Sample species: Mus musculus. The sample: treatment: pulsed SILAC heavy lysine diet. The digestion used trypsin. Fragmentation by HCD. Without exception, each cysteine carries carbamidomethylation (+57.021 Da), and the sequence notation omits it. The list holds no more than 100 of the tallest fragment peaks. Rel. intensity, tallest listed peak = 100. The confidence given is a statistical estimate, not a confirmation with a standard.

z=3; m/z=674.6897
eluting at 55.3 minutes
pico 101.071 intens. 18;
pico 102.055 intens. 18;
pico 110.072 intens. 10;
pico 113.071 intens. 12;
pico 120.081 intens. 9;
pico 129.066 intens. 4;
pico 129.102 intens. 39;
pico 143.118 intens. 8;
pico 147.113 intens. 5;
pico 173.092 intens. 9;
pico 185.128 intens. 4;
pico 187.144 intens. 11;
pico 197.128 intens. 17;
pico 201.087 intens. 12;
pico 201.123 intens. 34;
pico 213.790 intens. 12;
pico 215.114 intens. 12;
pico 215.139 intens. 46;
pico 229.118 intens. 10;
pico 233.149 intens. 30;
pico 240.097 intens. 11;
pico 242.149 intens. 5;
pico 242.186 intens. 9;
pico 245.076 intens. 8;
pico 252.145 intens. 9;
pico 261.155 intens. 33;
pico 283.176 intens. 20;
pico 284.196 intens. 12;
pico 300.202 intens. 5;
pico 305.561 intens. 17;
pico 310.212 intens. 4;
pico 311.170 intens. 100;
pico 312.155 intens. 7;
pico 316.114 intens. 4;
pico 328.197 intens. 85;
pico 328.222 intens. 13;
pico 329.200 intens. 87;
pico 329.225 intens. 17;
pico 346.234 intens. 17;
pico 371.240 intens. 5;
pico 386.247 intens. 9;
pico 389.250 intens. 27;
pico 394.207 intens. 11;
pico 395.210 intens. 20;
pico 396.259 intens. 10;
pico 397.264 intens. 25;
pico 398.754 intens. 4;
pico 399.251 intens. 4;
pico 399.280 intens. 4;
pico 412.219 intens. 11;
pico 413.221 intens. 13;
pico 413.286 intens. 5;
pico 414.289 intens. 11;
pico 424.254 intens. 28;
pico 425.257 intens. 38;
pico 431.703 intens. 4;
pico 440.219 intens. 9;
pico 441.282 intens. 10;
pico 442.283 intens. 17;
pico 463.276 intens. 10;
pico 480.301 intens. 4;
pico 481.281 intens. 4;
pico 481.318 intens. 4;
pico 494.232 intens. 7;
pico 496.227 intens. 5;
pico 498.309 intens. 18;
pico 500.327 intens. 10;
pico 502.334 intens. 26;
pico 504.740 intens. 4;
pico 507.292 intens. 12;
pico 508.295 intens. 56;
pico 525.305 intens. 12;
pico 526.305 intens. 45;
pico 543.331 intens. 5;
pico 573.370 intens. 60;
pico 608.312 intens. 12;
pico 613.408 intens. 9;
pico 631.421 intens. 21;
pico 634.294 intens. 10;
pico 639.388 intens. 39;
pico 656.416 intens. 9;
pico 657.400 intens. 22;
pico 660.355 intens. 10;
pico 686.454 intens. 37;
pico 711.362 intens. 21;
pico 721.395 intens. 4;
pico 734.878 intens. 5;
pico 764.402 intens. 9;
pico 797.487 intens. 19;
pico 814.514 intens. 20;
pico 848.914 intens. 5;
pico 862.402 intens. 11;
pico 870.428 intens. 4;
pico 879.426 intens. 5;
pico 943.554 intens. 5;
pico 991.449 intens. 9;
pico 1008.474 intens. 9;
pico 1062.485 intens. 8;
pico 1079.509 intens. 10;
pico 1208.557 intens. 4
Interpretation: DLQHR[Deamidated]LDEAEQLALKGGK, probability 0.45 / DLQHR[Deamidated]LDEAEQIALKGGK, probability 0.45
The I/L forms fit the peaks equally well.
Precursor neutral mass: 2021.047 Da
Ion assignments, taking the likeliest candidate: 101.071 [imm. Q], 102.055 [imm. E], 110.072 [imm. H], 129.102 [y1-H2O], 147.113 [y1], 201.123 [a2], 229.118 [b2], 261.155 [y3], 316.114 [internal DEA], 371.240 [y4-H2O], 389.250 [y4], 399.251 [y8-NH3^2], 431.703 [b7-NH3^2], 440.219 [b7^2], 463.276 [y9-H2O^2], 494.232 [b4], 496.227 [b8-NH3^2], 502.334 [y5], 504.740 [b8^2], 573.370 [y6], 634.294 [b5-NH3], 686.454 [y7], 764.402 [b6], 797.487 [y8-NH3], 814.514 [y8], 862.402 [b7-NH3], 879.426 [b7], 943.554 [y9], 991.449 [b8-NH3], 1008.474 [b8], 1062.485 [b9-NH3], 1079.509 [b9], 1208.557 [b10]